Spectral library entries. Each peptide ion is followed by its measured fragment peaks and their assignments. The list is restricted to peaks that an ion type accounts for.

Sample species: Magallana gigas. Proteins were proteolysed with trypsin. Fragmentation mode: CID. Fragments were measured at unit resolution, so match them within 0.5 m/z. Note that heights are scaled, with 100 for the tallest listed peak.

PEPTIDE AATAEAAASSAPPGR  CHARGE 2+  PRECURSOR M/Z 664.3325
BEGIN PEAKS
426.3:100 y4
542.9:3 y12^2+
831.3:3 b10
866.3:4 y10-H2O
884.4:48 y10
902.3:58 b11
END PEAKS
Confidence in the match: secure, 99%

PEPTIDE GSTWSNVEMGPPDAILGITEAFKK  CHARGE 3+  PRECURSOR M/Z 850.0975
BEGIN PEAKS
414.2:2 b4-H2O
616.2:3 b6-NH3
633.3:2 b6
715.4:19 b14^2+ or b7-NH3
723.5:3 y6
732.3:10 b7
733.4:2 b7 13C
750.7:85 y14^2+
768.8:12 y21^3+
779.3:100 y15^2+
893.5:4 y8
894.6:2 y8 13C
900.1:13 y17-H2O^2+
909.0:88 y17^2+
958.8:43 y18^2+
974.5:9 b9-H2O
992.4:13 b9
993.4:4 b9 13C
1015.6:19 y19^2+
1049.4:10 b10
1050.6:6 b10 13C
1059.4:60 y20^2+
1190.6:2 y11
END PEAKS
Confidence in the match: secure, 99%

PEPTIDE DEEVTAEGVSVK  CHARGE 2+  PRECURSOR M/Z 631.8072
BEGIN PEAKS
245.2:9 b2
333.2:18 y3
374.1:12 b3
473.2:21 b4
489.4:12 y5
574.3:9 b5
618.5:11 y6
619.4:5 y6 13C
622.3:100 p-H2O^2+
645.4:4 b6
689.6:20 y7
690.5:6 y7 13C
774.2:10 b7
790.5:46 y8
831.4:5 b8
889.5:14 y9
930.4:28 b9
1017.5:3 b10
1018.5:10 y10
END PEAKS
Confidence in the match: secure, 99%